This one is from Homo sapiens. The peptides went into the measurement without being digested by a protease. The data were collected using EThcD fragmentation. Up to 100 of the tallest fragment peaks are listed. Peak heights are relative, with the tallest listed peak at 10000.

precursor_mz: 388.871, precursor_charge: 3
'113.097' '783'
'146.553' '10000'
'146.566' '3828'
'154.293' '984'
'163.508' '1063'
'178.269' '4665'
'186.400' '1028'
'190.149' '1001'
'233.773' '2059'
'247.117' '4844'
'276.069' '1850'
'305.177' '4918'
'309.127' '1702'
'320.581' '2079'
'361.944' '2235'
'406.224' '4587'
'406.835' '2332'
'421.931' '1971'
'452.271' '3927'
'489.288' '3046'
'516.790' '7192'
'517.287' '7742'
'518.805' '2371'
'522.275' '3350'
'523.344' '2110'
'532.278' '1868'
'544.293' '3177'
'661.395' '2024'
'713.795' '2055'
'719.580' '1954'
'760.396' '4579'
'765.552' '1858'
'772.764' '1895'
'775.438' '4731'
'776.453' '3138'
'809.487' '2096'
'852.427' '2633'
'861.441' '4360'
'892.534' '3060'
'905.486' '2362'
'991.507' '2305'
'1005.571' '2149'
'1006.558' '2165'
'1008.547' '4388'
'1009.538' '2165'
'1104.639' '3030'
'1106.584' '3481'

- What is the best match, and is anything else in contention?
  MRTRVNKEM
Assignment confidence: 0.99

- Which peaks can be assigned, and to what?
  [(305.177, "c2"), (406.224, "c3"), (452.271, "c7++"), (516.790, "c8++"), (517.287, "y8++"), (661.395, "c5"), (760.396, "z6"), (775.438, "c6"), (861.441, "z7")]

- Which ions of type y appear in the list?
  y8.

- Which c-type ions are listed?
  c2, c3, c5, c6, c7 and c8.